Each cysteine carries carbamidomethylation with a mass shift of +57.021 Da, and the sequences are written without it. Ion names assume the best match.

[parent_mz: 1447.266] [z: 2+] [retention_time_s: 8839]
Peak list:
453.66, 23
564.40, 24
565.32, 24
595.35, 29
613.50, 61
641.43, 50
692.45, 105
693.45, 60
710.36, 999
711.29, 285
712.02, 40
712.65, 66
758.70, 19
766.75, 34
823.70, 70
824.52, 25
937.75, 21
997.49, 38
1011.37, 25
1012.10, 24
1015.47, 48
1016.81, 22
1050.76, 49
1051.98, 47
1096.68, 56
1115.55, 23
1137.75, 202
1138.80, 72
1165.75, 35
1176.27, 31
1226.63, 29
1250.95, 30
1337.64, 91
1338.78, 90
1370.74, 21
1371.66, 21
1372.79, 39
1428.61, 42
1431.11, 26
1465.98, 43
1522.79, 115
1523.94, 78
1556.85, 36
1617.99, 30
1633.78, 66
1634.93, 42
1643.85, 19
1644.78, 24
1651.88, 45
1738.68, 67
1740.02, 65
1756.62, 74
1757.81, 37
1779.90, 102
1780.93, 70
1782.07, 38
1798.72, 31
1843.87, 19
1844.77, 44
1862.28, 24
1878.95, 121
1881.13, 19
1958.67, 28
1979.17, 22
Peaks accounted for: 613.50 [y5]; 710.36 [y6]; 1050.76 [y9]; 1137.75 [y10]; 1337.64 [y12]; 1465.98 [y13]; 1522.79 [y14]; 1779.90 [y16]; 1878.95 [y17]; 1015.47 [b10]; 1428.61 [b14]; 1556.85 [b15]; 1643.85 [b16]; 1756.62 [b17]; 1843.87 [b18]; 595.35 [y5-H2O]; 692.45 [y6-H2O]; 1633.78 [y15-NH3]; 641.43 [b7-H2O]; 997.49 [b10-H2O]; 1096.68 [b11-H2O]; 1226.63 [b12-NH3]; 1738.68 [b17-H2O]; 711.29 [y6 isotope]; 1138.80 [y10 isotope]; 1338.78 [y12 isotope]; 1523.94 [y14 isotope]; 1634.93 [y15-NH3 isotope]; 1644.78 [b16 isotope]; 1757.81 [b17 isotope]; 1780.93 [y16 isotope]
Sequence: SMAAQAVEQVVEQGQSLSNILPPLQQK
Assignment confidence: 0.90
Modified residues: none
Molecular formula: C124H209N35O42S
Intensity explained: 74%
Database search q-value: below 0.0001
Protein: Ribosomal RNA small subunit methyltransferase B (rsmB, Q8XEE5)
Residues: 9-35
Taxon: Escherichia coli
Observed mass: 2892.517 Da
Order not shown by the fragments: S1-V10, E12-Q13, N19-L21, P23-K27

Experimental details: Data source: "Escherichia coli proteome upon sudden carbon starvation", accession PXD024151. The biological material was derived from Escherichia coli. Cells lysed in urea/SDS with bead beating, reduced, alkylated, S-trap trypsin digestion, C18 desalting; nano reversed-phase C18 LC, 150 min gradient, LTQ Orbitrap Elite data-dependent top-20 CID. Sample details: material: cells. The protease here was trypsin. The instrument was LTQ Orbitrap Elite, and the fragmentation method was CID. Fragment m/z values are accurate only to about 0.5.